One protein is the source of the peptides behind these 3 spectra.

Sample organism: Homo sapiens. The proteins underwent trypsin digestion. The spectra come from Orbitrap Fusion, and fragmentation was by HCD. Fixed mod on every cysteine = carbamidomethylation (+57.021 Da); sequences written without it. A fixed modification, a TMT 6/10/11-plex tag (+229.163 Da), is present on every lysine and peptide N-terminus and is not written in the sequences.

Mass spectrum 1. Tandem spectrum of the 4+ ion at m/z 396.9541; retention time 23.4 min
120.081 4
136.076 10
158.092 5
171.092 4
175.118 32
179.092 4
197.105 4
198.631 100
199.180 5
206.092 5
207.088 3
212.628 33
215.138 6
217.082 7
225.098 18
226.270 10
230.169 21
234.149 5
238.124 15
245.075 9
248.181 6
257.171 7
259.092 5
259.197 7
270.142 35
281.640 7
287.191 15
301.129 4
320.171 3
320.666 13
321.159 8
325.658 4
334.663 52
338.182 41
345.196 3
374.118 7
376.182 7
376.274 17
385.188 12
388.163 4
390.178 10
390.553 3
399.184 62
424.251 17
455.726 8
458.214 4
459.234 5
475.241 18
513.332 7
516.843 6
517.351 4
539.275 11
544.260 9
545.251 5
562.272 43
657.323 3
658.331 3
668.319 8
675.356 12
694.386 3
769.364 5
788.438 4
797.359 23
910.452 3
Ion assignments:
- 175.118: y1
- 338.182: y2
- 475.241: y3
- 238.124: y3²⁺
- 562.272: y4
- 281.640: y4²⁺
- 675.356: y5
- 788.438: y6
- 287.191: b1
- 424.251: b2
- 212.628: b2²⁺
- 539.275: b3
- 270.142: b3²⁺
- 668.319: b4
- 334.663: b4²⁺
- 797.359: b5
- 399.184: b5²⁺
- 910.452: b6
- 455.726: b6²⁺
- 158.092: y1-NH3
- 320.171: y2-H2O
- 321.159: y2-NH3
- 458.214: y3-NH3
- 544.260: y4-H2O
- 545.251: y4-NH3
- 658.331: y5-NH3
- 325.658: b4-H2O²⁺
- 390.178: b5-H2O²⁺
- 259.197: a1
- 769.364: a5
- 197.105: internal-SH-CO
- 207.088: internal-SH-H2O
- 217.082: internal-DE-CO
- 225.098: internal-SH
- 245.075: internal-DE
- 259.092: internal-EE
- 301.129: internal-HY
- 374.118: internal-DEE
- 388.163: internal-SHY
- 136.076: imm. Y
- 230.169: intact tag
Candidate: GHDEELISHYR - very strong

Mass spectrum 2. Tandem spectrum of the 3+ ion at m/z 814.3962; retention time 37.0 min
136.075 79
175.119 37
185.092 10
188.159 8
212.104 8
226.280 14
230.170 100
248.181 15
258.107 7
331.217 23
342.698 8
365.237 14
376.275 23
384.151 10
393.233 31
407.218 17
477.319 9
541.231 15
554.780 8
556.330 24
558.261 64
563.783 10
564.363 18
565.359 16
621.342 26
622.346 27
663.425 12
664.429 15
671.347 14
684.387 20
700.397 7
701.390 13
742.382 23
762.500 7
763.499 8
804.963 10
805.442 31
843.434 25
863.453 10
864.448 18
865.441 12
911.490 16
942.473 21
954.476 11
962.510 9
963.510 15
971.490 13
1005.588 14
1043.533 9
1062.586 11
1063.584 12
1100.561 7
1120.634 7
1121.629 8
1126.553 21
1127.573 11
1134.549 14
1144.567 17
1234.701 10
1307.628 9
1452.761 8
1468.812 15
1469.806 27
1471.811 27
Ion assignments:
- 175.119: y1
- 558.261: y5
- 671.347: y6
- 742.382: y7
- 843.434: y8
- 971.490: y9
- 1134.549: y10
- 331.217: b1
- 556.330: b3
- 684.387: b4
- 942.473: b6
- 1043.533: b7
- 1144.567: b8
- 1307.628: b9
- 541.231: y5-NH3
- 1126.553: b8-H2O
- 384.151: internal-PGND
- 136.075: imm. Y
- 230.170: intact tag
Candidate: TPQQEETTYYQTALPGNDR - very strong

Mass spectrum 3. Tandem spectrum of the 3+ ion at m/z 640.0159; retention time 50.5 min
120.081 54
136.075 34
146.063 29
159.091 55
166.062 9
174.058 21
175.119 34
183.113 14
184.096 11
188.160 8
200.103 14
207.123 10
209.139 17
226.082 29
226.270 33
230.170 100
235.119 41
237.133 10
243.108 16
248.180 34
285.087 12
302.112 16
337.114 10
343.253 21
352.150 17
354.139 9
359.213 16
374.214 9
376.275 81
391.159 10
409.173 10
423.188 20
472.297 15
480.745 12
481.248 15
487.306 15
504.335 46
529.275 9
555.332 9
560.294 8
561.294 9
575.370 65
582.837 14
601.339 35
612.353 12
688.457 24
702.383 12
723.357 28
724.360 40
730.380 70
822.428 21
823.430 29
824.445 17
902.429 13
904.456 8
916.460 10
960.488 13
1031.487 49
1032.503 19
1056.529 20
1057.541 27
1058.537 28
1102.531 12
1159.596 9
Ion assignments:
- 376.275: y1
- 504.335: y2
- 575.370: y3
- 688.457: y4
- 359.213: b1
- 472.297: b2
- 601.339: b3
- 730.380: b4
- 916.460: b5
- 1031.487: b6
- 1102.531: b7
- 487.306: y2-NH3
- 702.383: a4
- 159.091: imm. W
- 230.170: intact tag
Candidate: ELEEWDAQLAQK - very strong

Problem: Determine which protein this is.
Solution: Ubiquitin carboxyl-terminal hydrolase 25 (USP25, Q9UHP3).

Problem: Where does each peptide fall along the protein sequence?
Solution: TPQQEETTYYQTALPGNDR (61-79), ELEEWDAQLAQK (699-710), GHDEELISHYR (918-928).

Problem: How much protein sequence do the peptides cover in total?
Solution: They cover 4% of the protein, 42 of its 1055 residues.